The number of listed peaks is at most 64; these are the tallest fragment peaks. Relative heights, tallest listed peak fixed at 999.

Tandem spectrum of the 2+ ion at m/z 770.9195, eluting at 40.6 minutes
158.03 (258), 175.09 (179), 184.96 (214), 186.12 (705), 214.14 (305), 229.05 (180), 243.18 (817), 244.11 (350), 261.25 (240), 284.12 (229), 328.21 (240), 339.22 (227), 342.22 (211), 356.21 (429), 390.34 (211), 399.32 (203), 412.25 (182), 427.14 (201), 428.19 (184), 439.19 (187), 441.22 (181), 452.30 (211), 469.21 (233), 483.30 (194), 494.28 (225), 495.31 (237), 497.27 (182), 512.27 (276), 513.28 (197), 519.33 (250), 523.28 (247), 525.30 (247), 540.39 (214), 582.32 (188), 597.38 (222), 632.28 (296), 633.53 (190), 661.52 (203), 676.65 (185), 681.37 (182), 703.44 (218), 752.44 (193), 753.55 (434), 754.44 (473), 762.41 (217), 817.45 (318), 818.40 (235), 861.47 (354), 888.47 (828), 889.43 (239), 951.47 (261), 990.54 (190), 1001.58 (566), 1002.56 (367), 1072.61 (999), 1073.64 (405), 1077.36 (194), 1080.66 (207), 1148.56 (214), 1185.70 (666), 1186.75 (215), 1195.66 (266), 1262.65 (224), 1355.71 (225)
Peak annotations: 261.25 = y2 +NK, 390.34 = y3 +E, 519.33 = y4 +E, 632.28 = y5 +L, 703.44 = y6 +A, 817.45 = y7 +N, 888.47 = y8 +A, 1001.58 = y9 +I, 1072.61 = y10 +A, 1185.70 = y11 +L, 1355.71 = y13 +GL, 186.12 = b2 +NA, 243.18 = b3 +G, 356.21 = b4 +L, 469.21 = b5 +L, 540.39 = b6 +A, 339.22 = b4-NH3, 452.30 = b5-NH3, 523.28 = b6-NH3, 1262.65 = b13-H2O, 328.21 = a4, 512.27 = a6, 889.43 = y8 M+1, 1002.56 = y9 M+1, 1073.64 = y10 M+1, 1186.75 = y11 M+1
Ranked matches:
- NAGLLAIANALEENK, 0.99
PTMs: none
Molecular formula: C66H113N19O23
Mass error: -0.8 ppm
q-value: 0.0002

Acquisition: Sample details: organism: enrichment culture (Acetobacterium wieringae and Comamonas sp.); material: cells; medium: H2/bicarbonate minimal medium; treatment: no isoprene; time: 10 days. The protease here was trypsin. Fragmentation: HCD; instrument: Orbitrap Fusion Lumos. Fragment tolerance: 0.5 m/z.